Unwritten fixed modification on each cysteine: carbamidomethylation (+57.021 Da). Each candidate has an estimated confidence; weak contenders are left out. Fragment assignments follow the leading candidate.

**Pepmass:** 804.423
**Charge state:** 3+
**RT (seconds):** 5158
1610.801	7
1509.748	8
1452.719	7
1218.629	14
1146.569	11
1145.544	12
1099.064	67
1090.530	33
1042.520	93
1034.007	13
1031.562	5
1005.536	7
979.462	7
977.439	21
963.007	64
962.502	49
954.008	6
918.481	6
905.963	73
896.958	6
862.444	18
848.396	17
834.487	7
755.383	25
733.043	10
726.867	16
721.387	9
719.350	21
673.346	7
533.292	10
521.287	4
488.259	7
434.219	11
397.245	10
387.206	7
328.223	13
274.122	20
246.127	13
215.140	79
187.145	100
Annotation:
| m/z | ion |
|---|---|
| 434.219 | y4 |
| 533.292 | y5 +V |
| 719.350 | y7 +GE |
| 848.396 | y8 +E |
| 977.439 | y9 +E |
| 1090.530 | y10 +L |
| 1218.629 | y11 +K |
| 1452.719 | y13 +PH |
| 726.867 | y13^2 |
| 1509.748 | y14 +G |
| 755.383 | y14^2 |
| 1610.801 | y15 +T |
| 862.444 | y16^2 +L |
| 905.963 | y17^2 +S |
| 962.502 | y18^2 +L |
| 1042.520 | y19^2 +C |
| 1099.064 | y20^2 +L |
| 733.043 | y20^3 |
| 215.140 | b2 +TL |
| 328.223 | b3 +L |
| 488.259 | b4 +C |
| 896.958 | y17-H2O^2 |
| 1034.007 | y19-NH3^2 |
| 187.145 | a2 |
| 246.127 | LC-CO internal |
| 274.122 | LC internal |
| 387.206 | LLC internal |
| 963.007 | y18^2 iso1 |
Proposed sequence: TLLCLSLTGPHKLEEGEVAMGR [0.99]
Modified residues: only the fixed ones
Formula: C103H175N29O33S2
Explained intensity: 90%
Bonds covered: 15 of 21
Protein's organism: Homo sapiens
Measured neutral mass: 2410.247 Da
Stretches of unproven order: T1-L2, P10-H11, G16-E17, A19-R22

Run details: Biological source: Homo sapiens. Experimental condition: treatment: SP1 motif DNA; method: label-free; reduction/alkylation: DTT and iodoacetamide. Peptides were generated by digestion with trypsin. Fragmentation mode: HCD.